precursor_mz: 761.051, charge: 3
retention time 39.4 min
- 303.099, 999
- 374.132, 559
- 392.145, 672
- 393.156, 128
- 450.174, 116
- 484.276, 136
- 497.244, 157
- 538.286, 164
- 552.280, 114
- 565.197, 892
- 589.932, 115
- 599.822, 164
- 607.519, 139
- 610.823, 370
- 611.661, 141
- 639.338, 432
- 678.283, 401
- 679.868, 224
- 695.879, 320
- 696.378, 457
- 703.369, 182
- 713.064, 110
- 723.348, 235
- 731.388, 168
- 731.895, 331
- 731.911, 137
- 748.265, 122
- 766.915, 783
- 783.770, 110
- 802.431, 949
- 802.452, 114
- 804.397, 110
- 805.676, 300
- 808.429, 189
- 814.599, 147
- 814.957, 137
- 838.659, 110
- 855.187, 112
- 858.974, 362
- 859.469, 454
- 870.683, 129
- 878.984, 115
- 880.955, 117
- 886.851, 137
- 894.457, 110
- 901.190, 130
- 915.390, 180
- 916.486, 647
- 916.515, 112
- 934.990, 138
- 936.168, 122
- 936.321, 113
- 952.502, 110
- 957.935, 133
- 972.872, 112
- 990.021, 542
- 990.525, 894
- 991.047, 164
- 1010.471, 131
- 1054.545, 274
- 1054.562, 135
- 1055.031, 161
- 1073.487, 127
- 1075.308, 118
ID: (ac)-MEFDLAAALGPGSKKPEGAGHVG
Probability correct: 0.99
PTMs: acetylation on the N-terminus
Share of listed intensity explained: 65%
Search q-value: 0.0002
Fragment ions:
  303.099 b2+
  802.431 y18++
  990.525 y21++ isotope
  565.197 b4+
  766.915 y17++
  392.145 int(EFD)
  916.486 y20++
  374.132 int(EFD-H2O)
  990.021 y21++
  696.378 y15++ isotope
  859.469 y19++ isotope
  639.338 y14++
  678.283 b5+
  610.823 y13++
  858.974 y19++
  695.879 y15++
  1054.545 y22++
  723.348 y8+
  703.369 y22+++
  731.388 y16++
  497.244 y6+
  450.174 b3+

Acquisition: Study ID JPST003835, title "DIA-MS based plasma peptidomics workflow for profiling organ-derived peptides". The sample originates from Mus musculus. The sample: material: kidney; extract: endogenous peptide extract. No protease digestion was performed before the peptides were measured. The data come from timsTOF HT.